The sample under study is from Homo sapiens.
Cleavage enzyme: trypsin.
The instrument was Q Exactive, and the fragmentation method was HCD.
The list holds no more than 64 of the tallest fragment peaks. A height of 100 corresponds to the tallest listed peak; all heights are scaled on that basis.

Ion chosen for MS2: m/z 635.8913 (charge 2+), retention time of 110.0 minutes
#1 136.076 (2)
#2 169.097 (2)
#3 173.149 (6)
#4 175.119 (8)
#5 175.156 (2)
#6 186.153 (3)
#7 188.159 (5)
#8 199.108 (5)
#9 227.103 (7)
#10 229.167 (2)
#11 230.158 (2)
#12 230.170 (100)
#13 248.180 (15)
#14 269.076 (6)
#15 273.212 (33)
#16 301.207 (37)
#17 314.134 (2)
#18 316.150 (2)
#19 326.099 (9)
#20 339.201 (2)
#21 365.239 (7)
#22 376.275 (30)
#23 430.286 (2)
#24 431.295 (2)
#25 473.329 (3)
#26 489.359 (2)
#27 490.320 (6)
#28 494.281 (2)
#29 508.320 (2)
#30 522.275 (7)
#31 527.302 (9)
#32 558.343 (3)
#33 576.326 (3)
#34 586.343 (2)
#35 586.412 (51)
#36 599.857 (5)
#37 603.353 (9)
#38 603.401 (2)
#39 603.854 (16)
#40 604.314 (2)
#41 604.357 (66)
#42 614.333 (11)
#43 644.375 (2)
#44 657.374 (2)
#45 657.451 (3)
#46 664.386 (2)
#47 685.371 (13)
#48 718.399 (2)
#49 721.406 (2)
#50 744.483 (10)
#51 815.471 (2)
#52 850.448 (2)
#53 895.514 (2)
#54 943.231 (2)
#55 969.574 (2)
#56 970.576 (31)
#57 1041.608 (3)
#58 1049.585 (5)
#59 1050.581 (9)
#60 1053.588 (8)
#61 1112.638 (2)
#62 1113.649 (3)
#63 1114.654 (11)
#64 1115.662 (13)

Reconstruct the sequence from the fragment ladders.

Precursor record: m/z 635.8913 | charge 2+ | neutral mass 1269.768 Da.

In the y series, reading runs from the C-terminus and begins at water plus a proton (19.018):
y1 376.275: +357.257 = K(+229.16)
y2 489.359: +113.084 = L/I
y3 586.412: +97.053 = P
y4 657.451: +71.039 = A
y5 744.483: +87.032 = S
y7 970.576: +226.093 = a gap, perhaps E + P
Gap from the last y ion to MH+: 300.20 = A with the terminal +229.16

b-ion ladder, read starting at the N-terminus, from a single proton (1.007):
b1 301.207: +300.200 = A with the terminal +229.16
b3 527.302: +226.095 = a gap, perhaps E + P
b4 614.333: +87.031 = S
b5 685.371: +71.038 = A
b7 895.514: +210.143 = a gap, perhaps L/I + P
The whole peptide (MH+ - H2O) lies 357.25 above the last b ion, matching K(+229.16)

That gives (+229.16)-A<gap 226.095>SAPLK(+229.16); these steps do not settle the rest. Mass does not tell L from I, so L stands for either.

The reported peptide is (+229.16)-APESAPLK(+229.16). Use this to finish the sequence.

226.095 = PE (calculated 226.095)
Total: 1269.770 Da calculated, 1269.768 Da from the precursor.

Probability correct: 0.99
Labelled peaks: 230.170 [intact tag]; 586.412 [y3]; 301.207 [b1]; 273.212 [a1]; 970.576 [y7]; 376.275 [y1]; 685.371 [b5]; 614.333 [b4]; 744.483 [y5]; 527.302 [b3]; 657.451 [y4]; 314.134 [PES internal]; 657.374 [a5]; 489.359 [y2]; 586.343 [a4]; 895.514 [b7]